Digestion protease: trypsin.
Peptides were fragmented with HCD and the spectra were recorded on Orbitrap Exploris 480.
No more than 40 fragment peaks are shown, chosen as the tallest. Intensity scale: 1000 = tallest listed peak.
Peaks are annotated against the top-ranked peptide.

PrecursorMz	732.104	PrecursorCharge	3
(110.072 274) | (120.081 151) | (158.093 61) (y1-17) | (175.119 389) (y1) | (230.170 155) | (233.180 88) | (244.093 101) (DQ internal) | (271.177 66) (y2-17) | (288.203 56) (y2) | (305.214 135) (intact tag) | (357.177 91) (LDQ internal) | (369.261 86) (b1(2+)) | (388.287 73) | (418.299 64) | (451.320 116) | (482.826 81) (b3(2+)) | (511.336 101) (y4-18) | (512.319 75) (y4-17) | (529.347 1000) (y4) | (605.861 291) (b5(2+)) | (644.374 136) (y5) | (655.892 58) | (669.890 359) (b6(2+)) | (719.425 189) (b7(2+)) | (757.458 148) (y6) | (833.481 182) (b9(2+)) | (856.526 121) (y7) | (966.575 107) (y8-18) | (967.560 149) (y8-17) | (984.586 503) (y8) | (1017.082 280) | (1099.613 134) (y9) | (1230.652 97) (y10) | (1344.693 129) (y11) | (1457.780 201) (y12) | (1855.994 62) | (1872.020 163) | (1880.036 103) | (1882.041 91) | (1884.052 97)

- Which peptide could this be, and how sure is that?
  [+304.2071]-K[+304.2071]LNMDQVLDQILR - 99%

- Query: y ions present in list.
  y1, y2, y4, y5, y6, y7, y8, y9, y10, y11 and y12.

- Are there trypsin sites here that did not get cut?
  Number missed: 1, directly after K1.

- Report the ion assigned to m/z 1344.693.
  It is y11 at m/z 1344.693: the last 11 residues (NMDQVLDQILR), charge 1+.